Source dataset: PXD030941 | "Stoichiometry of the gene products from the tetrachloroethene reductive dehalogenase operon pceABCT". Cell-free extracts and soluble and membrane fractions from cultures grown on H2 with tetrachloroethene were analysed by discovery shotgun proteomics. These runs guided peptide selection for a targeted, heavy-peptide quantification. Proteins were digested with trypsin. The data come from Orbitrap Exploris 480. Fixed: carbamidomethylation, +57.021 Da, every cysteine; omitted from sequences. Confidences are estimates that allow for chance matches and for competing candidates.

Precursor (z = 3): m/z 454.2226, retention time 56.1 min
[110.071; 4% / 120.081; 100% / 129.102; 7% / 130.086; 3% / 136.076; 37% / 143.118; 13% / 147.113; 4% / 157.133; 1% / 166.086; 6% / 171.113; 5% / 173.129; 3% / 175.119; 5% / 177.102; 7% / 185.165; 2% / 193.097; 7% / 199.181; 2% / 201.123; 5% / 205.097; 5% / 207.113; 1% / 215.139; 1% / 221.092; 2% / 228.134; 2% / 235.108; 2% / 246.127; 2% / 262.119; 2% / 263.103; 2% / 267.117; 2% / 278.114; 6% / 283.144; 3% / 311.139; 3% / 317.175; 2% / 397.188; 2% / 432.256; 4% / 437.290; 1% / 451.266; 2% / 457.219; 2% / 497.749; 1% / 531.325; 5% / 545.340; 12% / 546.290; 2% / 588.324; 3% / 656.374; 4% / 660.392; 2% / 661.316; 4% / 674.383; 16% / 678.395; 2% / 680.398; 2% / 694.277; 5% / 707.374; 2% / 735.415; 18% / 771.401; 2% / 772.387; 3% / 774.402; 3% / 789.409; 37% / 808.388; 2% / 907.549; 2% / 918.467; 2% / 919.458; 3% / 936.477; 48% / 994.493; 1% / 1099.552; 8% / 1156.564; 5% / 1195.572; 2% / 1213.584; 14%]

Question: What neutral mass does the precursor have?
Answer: First m/z − 1.00728, then × 3: 1359.646 Da.

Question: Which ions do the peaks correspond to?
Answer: Imm-F 120.081; y1-H2O 129.102; y1-NH3 130.086; Imm-Y 136.076; y1 147.113; a2 177.102; internal GY-CO 193.097; b2 205.097; internal GY 221.092; internal FD-CO 235.108; b3 262.119; internal FD 263.103; internal GGY 278.114; internal YF-CO 283.144; internal YF 311.139; y3 432.256; y4 545.340; y5-H2O 656.374; y5 674.383; y6-H2O 771.401; y6-NH3 772.387; y6 789.409; y7-H2O 918.467; y7-NH3 919.458; y7 936.477; y9 1156.564; y10-H2O 1195.572; y10 1213.584

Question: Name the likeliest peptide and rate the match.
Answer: FGGYFDELREK (99%)